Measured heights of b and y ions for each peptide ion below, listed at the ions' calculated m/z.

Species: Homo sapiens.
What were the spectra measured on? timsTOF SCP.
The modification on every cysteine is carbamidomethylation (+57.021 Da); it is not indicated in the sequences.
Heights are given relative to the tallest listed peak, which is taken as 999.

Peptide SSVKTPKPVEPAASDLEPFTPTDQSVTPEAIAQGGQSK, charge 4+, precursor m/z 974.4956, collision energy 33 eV
402.235 610 [b4]
419.225 934 [y4]
476.246 688 [y5]
543.283 779 [y11^2]
575.827 882 [b11^2]
593.807 636 [y12^2]
604.305 337 [y6]
675.342 519 [y7]
788.426 791 [y8]
859.463 441 [y9]
868.957 804 [b17^2]
907.450 519 [y18^2]
1041.541 999 [b20^2]
1085.559 506 [y11]

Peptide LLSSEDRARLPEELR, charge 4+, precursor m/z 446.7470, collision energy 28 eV
288.203 342 [y2]
322.174 648 [y5^2]
378.716 587 [y6^2]
417.246 517 [y3]
436.727 999 [b8^2]
456.767 561 [y7^2]
492.285 543 [y8^2]
546.288 166 [y4]
570.336 430 [y9^2]
571.320 403 [b10^2]
619.846 727 [b11^2]
627.849 543 [y10^2]
643.341 298 [y5]
684.367 430 [b12^2]
692.371 648 [y11^2]
756.425 491 [y6]
779.403 587 [y13^2]

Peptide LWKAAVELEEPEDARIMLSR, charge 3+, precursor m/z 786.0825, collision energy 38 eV
262.151 244 [y2]
300.171 645 [b2]
335.208 440 [b6^2]
399.729 677 [b7^2]
423.753 763 [y7^2]
428.266 448 [b3]
481.266 448 [y8^2]
499.303 692 [b4]
506.276 236 [y4]
520.792 637 [b9^2]
570.340 456 [b5]
594.314 582 [y10^2]
619.360 503 [y5]
658.835 440 [y11^2]
669.408 440 [b6]
723.356 385 [y12^2]
775.461 79 [y6]
779.898 653 [y13^2]
798.451 464 [b7]
844.420 684 [y14^2]
846.498 71 [y7]
893.954 716 [y15^2]
929.472 999 [y16^2]
961.525 220 [y8]
964.991 488 [y17^2]
1029.038 511 [y18^2]